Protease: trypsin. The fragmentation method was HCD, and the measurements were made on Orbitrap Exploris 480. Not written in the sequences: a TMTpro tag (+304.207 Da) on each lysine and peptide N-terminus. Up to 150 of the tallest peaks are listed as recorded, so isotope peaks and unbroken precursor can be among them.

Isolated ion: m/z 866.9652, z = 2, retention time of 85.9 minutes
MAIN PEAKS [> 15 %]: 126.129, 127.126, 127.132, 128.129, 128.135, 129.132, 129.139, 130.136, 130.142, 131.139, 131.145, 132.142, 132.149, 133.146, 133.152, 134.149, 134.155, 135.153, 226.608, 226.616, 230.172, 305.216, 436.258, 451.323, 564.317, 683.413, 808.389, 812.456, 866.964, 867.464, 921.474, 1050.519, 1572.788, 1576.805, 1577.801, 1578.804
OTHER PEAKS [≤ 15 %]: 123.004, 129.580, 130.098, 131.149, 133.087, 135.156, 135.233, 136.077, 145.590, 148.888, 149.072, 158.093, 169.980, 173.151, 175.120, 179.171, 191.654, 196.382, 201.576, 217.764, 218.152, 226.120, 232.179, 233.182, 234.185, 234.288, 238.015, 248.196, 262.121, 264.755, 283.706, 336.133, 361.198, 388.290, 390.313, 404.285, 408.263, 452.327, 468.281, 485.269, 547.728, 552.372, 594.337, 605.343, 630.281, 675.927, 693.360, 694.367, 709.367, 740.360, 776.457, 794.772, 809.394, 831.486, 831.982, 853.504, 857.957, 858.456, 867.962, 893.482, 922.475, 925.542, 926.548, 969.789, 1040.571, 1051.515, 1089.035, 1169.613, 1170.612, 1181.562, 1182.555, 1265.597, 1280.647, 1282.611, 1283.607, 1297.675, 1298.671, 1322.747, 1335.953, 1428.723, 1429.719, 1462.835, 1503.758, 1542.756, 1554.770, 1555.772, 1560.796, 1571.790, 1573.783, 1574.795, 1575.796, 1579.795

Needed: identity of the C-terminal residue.
Lysine (K).

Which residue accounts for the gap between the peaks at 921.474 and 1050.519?
For a gap of 129.045, the match is glutamate (E), with residue mass 129.043.

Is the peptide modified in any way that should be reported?
No reportable modification.

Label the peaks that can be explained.
126.13 (reporter ion) | 127.13 (reporter ion) | 127.13 (reporter ion) | 128.13 (reporter ion) | 128.14 (reporter ion) | 129.13 (reporter ion) | 129.14 (reporter ion) | 130.14 (reporter ion) | 130.14 (reporter ion) | 131.14 (reporter ion) | 131.15 (reporter ion) | 131.15 (reporter ion) | 132.14 (reporter ion) | 132.15 (reporter ion) | 133.15 (reporter ion) | 133.15 (reporter ion) | 134.15 (reporter ion) | 134.16 (reporter ion) | 135.15 (reporter ion) | 135.16 (reporter ion) | 305.22 (whole tag) | 408.26 (a1) | 436.26 (b1) | 451.32 (y1) | 452.33 (y1 M+1) | 552.37 (y2) | 564.32 (b2) | 683.41 (y3) | 693.36 (b3) | 694.37 (b3 M+1) | 808.39 (b4) | 809.39 (b4 M+1) | 812.46 (y4) | 857.96 (prec-H2O++) | 858.46 (prec-NH3++) | 866.96 (prec++) | 867.46 (prec++ M+1) | 867.96 (prec++ M+2) | 893.48 (a5) | 921.47 (b5) | 922.48 (b5 M+1) | 925.54 (y5) | 926.55 (y5 M+1) | 1040.57 (y6) | 1050.52 (b6) | 1051.52 (b6 M+1) | 1169.61 (y7) | 1170.61 (y7 M+1) | 1181.56 (b7) | 1280.65 (y8-NH3) | 1282.61 (b8) | 1283.61 (b8 M+1) | 1297.68 (y8) | 1298.67 (y8 M+1)

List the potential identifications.
MQEDIEMTK - 0.99

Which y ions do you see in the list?
y1, y2, y3, y4, y5, y6, y7 and y8.

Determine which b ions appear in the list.
b1, b2, b3, b4, b5, b6, b7 and b8.

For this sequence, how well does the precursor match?
That is an error of +7.3 ppm, since the calculated m/z is 866.9589.

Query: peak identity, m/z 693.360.
The peak at m/z 693.360 comes from b3, that is, the first 3 residues (MQE), charge 1+.